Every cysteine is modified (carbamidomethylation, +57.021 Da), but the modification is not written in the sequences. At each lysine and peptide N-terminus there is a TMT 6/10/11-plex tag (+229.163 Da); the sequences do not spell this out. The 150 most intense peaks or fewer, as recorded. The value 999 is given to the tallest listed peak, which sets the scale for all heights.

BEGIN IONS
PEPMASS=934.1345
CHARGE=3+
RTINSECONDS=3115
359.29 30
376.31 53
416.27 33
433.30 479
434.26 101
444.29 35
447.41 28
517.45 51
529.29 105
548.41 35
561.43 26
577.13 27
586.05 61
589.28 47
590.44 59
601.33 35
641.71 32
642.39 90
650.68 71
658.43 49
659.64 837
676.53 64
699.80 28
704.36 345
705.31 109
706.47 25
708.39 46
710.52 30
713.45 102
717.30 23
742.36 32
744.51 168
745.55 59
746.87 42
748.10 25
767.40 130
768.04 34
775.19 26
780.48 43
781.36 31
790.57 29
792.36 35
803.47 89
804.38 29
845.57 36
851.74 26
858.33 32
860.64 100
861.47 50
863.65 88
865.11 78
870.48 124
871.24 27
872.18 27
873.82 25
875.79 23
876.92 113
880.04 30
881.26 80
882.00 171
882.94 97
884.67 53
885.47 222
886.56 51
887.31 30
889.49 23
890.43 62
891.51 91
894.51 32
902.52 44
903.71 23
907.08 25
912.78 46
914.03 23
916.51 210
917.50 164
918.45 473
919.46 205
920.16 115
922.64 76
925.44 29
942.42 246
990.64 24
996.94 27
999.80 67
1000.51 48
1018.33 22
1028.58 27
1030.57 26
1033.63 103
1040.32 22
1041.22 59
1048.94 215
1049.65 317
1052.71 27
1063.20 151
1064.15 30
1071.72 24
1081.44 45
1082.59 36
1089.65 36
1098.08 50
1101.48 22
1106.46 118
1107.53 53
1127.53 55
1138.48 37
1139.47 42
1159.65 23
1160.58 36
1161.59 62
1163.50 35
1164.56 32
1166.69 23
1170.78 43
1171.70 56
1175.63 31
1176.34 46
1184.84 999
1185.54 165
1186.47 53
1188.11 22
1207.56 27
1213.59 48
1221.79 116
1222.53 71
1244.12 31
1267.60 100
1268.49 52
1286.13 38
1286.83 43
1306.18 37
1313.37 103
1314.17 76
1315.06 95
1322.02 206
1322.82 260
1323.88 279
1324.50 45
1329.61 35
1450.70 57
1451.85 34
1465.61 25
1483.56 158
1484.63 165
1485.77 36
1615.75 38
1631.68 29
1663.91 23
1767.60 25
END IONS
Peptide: ETEDVDYGETDFHKQDGK - very high, 99%
Theoretical neutral mass: 2799.3808 Da
Matched intensity: 44%
Cleavages seen: 15 of 17
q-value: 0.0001
Neutral mass: 2799.382 Da
Interpreted peaks:
- 376.31: y1
- 433.30: y2
- 548.41: y3
- 1033.63: y5
- 1170.78: y6
- 659.64: y7++
- 767.40: y9++
- 860.64: y11++
- 942.42: y12++
- 1048.94: y14++
- 1106.46: y15++
- 1221.79: y17++
- 589.28: b3
- 704.36: b4
- 803.47: b5
- 918.45: b6
- 1081.44: b7
- 1138.48: b8
- 1267.60: b9
- 1483.56: b11
- 1063.20: b14++
- 1184.84: b16++
- 434.26: y2 isotope
- 705.31: b4 isotope
- 804.38: b5 isotope
- 919.46: b6 isotope
- 1082.59: b7 isotope
- 1268.49: b9 isotope
- 1484.63: b11 isotope

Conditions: Sample species: Homo sapiens. Digestion protease: trypsin. Fragmentation was carried out by CID, with Orbitrap Fusion Lumos as the instrument. The fragment scans are low resolution (about ±0.5 m/z).